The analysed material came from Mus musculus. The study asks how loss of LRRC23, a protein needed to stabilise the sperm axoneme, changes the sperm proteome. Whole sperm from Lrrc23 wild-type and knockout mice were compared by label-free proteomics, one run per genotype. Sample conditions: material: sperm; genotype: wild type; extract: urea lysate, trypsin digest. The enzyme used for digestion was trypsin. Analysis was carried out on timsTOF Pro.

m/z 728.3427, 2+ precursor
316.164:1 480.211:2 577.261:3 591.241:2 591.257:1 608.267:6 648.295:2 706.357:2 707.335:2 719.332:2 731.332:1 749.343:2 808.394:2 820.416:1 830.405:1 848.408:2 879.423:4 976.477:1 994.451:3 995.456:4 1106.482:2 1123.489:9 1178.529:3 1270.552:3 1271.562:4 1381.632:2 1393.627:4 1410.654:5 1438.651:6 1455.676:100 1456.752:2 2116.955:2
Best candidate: [+57.0215]-KFEDATVQSDMK, 80% / K[+57.0215]FEDATVQSDMK, 10%
Observed mass: 1454.671 Da
Peaks accounted for under the best match: b_2-NH3 = 316.164; y_4 = 480.211; b_4 = 577.261; y_5-NH3 = 591.241; y_5 = 608.267; b_5 = 648.295; y_6 = 707.335; parent-H2O++ = 719.332; b_6-H2O = 731.332; b_6 = 749.343; y_7 = 808.394; a_7 = 820.416; b_7-H2O = 830.405; b_7 = 848.408; y_8 = 879.423; b_8 = 976.477; y_9 = 994.451; y_10 = 1123.489; b_10 = 1178.529; y_11 = 1270.552; y_11 iso1 = 1271.562; parent = 1455.676